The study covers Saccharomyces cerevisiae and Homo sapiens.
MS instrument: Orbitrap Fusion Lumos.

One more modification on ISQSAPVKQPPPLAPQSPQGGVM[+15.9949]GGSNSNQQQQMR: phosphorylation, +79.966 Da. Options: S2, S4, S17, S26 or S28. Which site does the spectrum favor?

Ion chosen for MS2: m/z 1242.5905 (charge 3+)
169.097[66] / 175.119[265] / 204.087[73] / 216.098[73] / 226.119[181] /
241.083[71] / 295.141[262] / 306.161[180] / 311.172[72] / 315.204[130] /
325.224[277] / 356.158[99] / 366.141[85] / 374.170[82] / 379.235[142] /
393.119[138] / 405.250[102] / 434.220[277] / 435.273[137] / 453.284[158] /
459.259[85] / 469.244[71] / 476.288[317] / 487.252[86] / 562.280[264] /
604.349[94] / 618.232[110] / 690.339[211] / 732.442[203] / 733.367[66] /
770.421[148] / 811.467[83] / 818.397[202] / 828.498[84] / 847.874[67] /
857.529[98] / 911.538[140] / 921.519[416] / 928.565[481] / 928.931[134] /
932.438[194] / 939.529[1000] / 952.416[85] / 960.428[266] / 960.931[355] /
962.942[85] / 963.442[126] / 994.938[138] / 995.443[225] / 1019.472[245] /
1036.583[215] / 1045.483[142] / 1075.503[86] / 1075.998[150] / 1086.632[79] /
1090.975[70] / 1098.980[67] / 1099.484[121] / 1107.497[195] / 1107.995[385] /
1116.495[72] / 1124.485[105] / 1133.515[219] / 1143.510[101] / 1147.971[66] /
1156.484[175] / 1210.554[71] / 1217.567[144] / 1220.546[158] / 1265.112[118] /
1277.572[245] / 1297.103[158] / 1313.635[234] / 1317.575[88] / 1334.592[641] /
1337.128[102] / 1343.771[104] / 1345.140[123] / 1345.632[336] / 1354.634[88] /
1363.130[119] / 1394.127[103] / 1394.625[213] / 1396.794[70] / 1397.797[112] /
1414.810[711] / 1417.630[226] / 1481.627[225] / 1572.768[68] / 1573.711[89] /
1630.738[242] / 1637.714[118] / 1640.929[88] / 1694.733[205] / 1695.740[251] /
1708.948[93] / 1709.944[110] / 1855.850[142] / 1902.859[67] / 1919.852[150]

S17 bears the modification, and the peptide is ISQSAPVKQPPPLAPQS[+79.9663]PQGGVM[+15.9949]GGSNSNQQQQMR. Looking at y18++ at 960.428, y11 at 1277.572 and y12 at 1334.592, the match is with S17, not with S26. On the basis of y18++ at 960.428, y8 at 1019.472 and y12 at 1334.592, the site that fits is S17, not S28. Judged by b9 at 939.529, b10 at 1036.583 and b14 at 1414.810, the fit is to S17 and not to S4.

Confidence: 99%
Peak labels: 169.10 int(AP); 175.12 y1; 216.10 int(SQ); 226.12 int(QP); 306.16 y2; 311.17 b3-H2O; 325.22 int(PVK); 374.17 int(SQSA); 379.24 int(PPLA); 393.12 int(PQS[+79.9663]); 405.25 int(PPPL); 434.22 y3; 453.28 int(PVKQ); 459.26 a5; 469.24 b5-H2O; 476.29 int(PPPLA); 487.25 b5; 562.28 y4; 604.35 int(PPLAPQ); 618.23 int(PQS[+79.9663]PQ); 690.34 y5; 811.47 b8; 818.40 y6; 847.87 y16++; 911.54 a9; 921.52 b9-H2O; 932.44 y7; 939.53 b9; 960.43 y18++; 960.93 y18++ M+1; 994.94 y19-H3PO4++; 995.44 y19-H3PO4++ M+1; 1019.47 y8; 1036.58 b10; 1107.50 y21-H3PO4++; 1108.00 y21-H3PO4++ M+1; 1116.50 y9-NH3; 1124.49 y21-CH4SO++; 1133.52 y9; 1147.97 y21-NH3++; 1156.48 y21++; 1220.55 y10; 1277.57 y11; 1317.58 y12-NH3; 1334.59 y12; 1343.77 b13; 1345.14 b27-H2O++; 1345.63 b27-H2O++ M+1; 1394.13 y26++; 1394.63 y26++ M+1; 1396.79 b14-H2O; 1397.80 b14-H2O M+1; 1414.81 b14; 1417.63 y13-CH4SO; 1481.63 y13; 1573.71 y15-CH4SO; 1630.74 y16-CH4SO; 1637.71 y15; 1694.73 y16; 1695.74 y16 M+1; 1708.95 b17-H3PO4; 1709.94 b17-H3PO4 M+1; 1855.85 y18-CH4SO; 1919.85 y18